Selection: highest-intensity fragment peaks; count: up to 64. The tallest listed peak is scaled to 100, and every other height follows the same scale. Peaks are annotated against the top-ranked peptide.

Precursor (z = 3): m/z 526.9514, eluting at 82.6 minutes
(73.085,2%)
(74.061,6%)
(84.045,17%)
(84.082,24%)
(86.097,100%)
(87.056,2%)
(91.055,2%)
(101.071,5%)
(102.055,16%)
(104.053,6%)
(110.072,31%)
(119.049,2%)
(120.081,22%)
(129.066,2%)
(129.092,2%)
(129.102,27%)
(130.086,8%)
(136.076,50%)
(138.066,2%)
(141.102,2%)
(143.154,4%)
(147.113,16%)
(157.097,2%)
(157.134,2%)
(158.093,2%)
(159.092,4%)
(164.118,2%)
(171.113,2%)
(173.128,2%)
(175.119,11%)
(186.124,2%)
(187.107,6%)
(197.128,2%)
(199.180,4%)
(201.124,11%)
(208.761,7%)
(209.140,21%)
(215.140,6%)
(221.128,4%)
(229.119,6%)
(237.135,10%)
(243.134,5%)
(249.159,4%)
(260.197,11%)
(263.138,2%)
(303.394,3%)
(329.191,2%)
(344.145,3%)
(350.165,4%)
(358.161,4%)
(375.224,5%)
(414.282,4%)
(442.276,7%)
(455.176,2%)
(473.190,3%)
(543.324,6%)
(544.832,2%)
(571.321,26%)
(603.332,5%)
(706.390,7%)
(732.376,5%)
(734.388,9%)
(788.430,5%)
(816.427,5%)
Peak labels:
147.113: y1+ +K
74.061: y1++
260.197: y2+ +L
375.224: y3+ +D
603.332: y5+ +DI
732.376: y6+ +E
329.191: b3+ +RAT
442.276: b4+ +L
571.321: b5+ +E
734.388: b6+ +Y
129.102: y1-H2O+
130.086: y1-NH3+
414.282: a4+
543.324: a5+
706.390: a6+
197.128: internal-TL-H2O
201.124: internal-DI-CO
215.140: internal-TL
229.119: internal-DI
243.134: internal-LE
344.145: internal-DID
358.161: internal-LED
473.190: internal-EDID
84.045: Imm-E-H2O
84.082: Imm-K-NH3
86.097: Imm-L/I
102.055: Imm-E
136.076: Imm-Y
Peptide call: RATLEYLEDIDLK (99%)
Calculated monoisotopic mass: 1577.8301 Da | Mass error: +1.4 ppm | Share of listed intensity explained: 68% | Cleavages seen: 9 of 12 | Species: Felis catus | Order not shown by the fragments: R1-T3, D9-I10

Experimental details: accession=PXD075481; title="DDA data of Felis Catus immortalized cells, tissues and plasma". The sample was prepared from Felis catus. Conditions of this sample: material: brain tissue; health: healthy. The protease used was trypsin. Acquisition: HCD on Q Exactive HF.